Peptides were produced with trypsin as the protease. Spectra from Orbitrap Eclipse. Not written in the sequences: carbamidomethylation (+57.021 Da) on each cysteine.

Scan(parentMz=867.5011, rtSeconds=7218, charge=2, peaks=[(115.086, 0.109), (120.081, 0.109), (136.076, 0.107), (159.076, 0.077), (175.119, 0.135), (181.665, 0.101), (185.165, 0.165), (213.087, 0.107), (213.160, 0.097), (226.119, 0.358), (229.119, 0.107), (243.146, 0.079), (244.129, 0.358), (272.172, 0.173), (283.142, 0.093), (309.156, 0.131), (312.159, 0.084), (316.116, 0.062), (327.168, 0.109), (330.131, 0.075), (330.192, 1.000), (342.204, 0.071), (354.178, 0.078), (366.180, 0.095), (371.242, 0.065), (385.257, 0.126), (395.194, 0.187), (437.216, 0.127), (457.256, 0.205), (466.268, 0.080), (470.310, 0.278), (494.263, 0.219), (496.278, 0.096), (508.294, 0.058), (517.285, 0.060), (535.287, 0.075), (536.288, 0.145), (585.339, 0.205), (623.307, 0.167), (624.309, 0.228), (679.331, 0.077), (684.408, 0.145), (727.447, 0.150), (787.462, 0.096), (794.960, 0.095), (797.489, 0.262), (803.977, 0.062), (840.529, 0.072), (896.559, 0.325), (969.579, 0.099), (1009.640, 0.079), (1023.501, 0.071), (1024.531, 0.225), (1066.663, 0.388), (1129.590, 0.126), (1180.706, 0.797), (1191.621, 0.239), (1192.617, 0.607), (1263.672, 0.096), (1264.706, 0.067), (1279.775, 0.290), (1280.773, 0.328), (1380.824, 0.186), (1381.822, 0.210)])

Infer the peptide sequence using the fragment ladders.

With m/z 867.5011 and charge 2+, the precursor has a neutral mass of 1732.988 Da.

The y series is read from the C-terminus and starts from water plus a proton (19.018):
y1 175.119: +156.101 = R
y2 272.172: +97.053 = P
y3 371.242: +99.070 = V
y4 470.310: +99.068 = V
y5 585.339: +115.029 = D
y6 684.408: +99.069 = V
y7 797.489: +113.081 = L/I
y8 896.559: +99.070 = V
y9 1009.640: +113.081 = L/I
y10 1066.663: +57.023 = G
y11 1180.706: +114.043 = N
y12 1279.775: +99.069 = V
y13 1380.824: +101.049 = T
Interval from the last y ion to the full peptide (MH+): 353.17 = a gap, left open

b fragments, read from the N-terminus, starting with one proton (1.007):
b? 226.119: +225.112 = a gap that fits P + Q (order open)
b? 354.178: +128.059 = Q

Partial sequence: (225.112 Da)QTVNGLVLVDVVPR. I and L are not distinguished.

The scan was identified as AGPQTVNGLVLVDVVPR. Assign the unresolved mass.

225.112 = AGP (calculated 225.111)
Whole peptide: calculated 1732.984 Da, measured 1732.988.

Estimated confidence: 99%
Peak assignments:
- 175.119: y1
- 226.119: b3
- 272.172: y2
- 283.142: int GPQ
- 309.156: int PQT-H2O
- 327.168: int PQT
- 354.178: b4
- 371.242: y3
- 437.216: b5-H2O
- 470.310: y4
- 536.288: b6-H2O
- 585.339: y5
- 684.408: y6
- 794.960: y15-NH3²⁺
- 797.489: y7
- 896.559: y8
- 1009.640: y9
- 1066.663: y10
- 1180.706: y11
- 1279.775: y12
- 1280.773: y12 M+1
- 1380.824: y13
- 1381.822: y13 M+1